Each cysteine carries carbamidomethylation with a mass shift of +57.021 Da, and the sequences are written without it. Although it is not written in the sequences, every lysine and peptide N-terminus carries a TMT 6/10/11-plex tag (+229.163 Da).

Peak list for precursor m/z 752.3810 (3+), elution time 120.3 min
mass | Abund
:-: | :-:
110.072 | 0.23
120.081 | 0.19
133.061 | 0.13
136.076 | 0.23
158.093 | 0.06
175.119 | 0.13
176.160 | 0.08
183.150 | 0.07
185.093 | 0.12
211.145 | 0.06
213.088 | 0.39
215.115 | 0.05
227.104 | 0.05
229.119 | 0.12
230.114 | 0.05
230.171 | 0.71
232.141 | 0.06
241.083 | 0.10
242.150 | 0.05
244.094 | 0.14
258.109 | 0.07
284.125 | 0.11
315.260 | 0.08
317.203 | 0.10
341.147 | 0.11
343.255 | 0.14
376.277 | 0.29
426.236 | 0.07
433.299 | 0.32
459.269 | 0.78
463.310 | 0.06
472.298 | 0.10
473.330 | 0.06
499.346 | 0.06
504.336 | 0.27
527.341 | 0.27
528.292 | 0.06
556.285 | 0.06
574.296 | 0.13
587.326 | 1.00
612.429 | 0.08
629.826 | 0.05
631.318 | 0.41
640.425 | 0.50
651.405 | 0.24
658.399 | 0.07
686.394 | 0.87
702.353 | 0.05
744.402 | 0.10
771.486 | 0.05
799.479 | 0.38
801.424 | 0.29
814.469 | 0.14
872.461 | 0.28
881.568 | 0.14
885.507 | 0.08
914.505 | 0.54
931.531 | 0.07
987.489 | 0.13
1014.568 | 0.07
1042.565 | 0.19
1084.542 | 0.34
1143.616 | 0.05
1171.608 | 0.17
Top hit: LEDVLDQEPDAGLGN[Deamidated]GGLGR - firm
Modifications: deamidation on N15
Precursor error: -3.0 ppm
Explained intensity: 67%
Backbone bonds with an ion: 17 of 19
Source protein: Glycogen phosphorylase (GPH1, P06738)
Protein positions: 172-191
Observed mass: 2254.121 Da
Assignments: 158.093 = y1-NH3 | 175.119 = y1 | 185.093 = int(PD-CO) | 213.088 = int(PD) | 215.115 = y2-NH3 | 227.104 = int(EP) | 229.119 = int(LD) | 230.114 = int(QE-CO) | 230.171 = tag ion | 232.141 = y2 | 242.150 = int(AGL) | 244.094 = int(DQ) | 258.109 = int(QE) | 284.125 = int(PDA) | 315.260 = a1 | 341.147 = int(PDAG) | 343.255 = b1 | 459.269 = y5 | 472.298 = b2 | 574.296 = y6 | 587.326 = b3 | 631.318 = y7 | 658.399 = a4 | 686.394 = b4 | 744.402 = y8 | 771.486 = a5 | 799.479 = b5 | 801.424 = y9 | 872.461 = y10 | 914.505 = b6 | 987.489 = y11 | 1014.568 = a7 | 1042.565 = b7 | 1084.542 = y12 | 1143.616 = a8 | 1171.608 = b8

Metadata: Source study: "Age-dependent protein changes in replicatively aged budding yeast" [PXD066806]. The origin of the sample is Saccharomyces cerevisiae. Sample conditions: strain: BY4743 (diploid); material: isolated nuclei. The proteins were cleaved with trypsin. Measured on Q Exactive.